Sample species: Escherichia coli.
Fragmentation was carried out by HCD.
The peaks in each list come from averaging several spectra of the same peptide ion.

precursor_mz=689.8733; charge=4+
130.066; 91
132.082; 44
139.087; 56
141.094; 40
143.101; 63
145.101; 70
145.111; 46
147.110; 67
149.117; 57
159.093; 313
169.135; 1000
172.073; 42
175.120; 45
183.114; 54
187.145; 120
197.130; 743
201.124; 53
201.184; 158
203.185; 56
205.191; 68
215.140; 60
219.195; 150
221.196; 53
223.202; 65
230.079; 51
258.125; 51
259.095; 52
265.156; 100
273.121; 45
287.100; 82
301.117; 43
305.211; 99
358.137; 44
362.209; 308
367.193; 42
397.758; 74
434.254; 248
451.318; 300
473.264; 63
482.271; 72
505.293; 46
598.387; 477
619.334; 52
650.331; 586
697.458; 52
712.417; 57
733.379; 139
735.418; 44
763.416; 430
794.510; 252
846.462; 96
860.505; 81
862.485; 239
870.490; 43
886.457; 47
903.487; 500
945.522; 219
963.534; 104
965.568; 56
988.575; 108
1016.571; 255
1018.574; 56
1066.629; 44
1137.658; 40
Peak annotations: 451.32 (y1 +K(itraq8)), 598.39 (y2 +F), 697.46 (y3 +V), 794.51 (y4 +P), 397.76 (y4++), 965.57 (y6 +GN), 1066.63 (y7 +T), 1137.66 (y8 +A), 434.25 (b1 +(itraq8)-E), 650.33 (b3 +TD), 763.42 (b4 +L), 862.49 (b5 +V), 963.53 (b6 +T), 945.52 (b6-H2O), 735.42 (a4), 273.12 (int TGN), 287.10 (int GND), 301.12 (int NDA), 358.14 (int GNDA), 159.09 (immonium W), 305.21 (tag ion)
Sequence: (itraq8)-ETDLVTIGNDAWATGNPVFK(itraq8)
How sure: near certain
Modified residues: an iTRAQ 8-plex tag on the N-terminus and an iTRAQ 8-plex tag on K20
Explained intensity: 41%
Stretches of unproven order: T2-D3, I7-W12, G15-N16